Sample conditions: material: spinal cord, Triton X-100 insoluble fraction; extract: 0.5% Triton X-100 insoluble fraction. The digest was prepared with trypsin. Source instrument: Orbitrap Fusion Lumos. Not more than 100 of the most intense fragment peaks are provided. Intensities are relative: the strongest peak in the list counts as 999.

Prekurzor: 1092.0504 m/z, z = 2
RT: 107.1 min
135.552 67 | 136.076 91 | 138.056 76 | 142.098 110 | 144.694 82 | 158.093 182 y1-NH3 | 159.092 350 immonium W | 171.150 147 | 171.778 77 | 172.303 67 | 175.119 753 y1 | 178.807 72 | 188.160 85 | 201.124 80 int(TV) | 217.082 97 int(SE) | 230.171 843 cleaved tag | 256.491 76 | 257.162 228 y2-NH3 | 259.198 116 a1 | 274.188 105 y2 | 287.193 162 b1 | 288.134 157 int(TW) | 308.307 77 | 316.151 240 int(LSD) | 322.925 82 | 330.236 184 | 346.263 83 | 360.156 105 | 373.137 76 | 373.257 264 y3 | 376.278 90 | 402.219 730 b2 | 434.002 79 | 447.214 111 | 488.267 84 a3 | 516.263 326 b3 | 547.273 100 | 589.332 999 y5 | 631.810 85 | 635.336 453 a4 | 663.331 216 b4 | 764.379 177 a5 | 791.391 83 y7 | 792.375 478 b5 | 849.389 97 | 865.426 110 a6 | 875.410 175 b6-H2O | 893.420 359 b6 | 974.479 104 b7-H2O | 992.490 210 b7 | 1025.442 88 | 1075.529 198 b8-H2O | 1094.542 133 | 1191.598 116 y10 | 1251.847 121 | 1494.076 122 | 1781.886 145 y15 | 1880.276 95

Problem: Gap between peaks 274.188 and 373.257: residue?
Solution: The interval measures 99.069 and matches valine (V), residue mass 99.068.

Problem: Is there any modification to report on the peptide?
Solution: Yes. Modification list: a TMT 6/10/11-plex tag on the N-terminus.

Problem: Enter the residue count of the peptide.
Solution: Residue count: 17.

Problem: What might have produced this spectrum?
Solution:
* (+229.16)-GDNFETVTWLSDSEVVR - confident

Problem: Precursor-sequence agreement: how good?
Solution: Calculated m/z 1092.0445 implies an error of +5.4 ppm.

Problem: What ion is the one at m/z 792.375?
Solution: The ion at m/z 792.375 is b5, corresponding to the first 5 residues (GDNFE), charge 1+.

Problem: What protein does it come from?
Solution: Acyl-coenzyme A thioesterase MBLAC2 (Mblac2, Q8BL86), residues 111 to 127.

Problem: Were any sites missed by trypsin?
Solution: None were missed.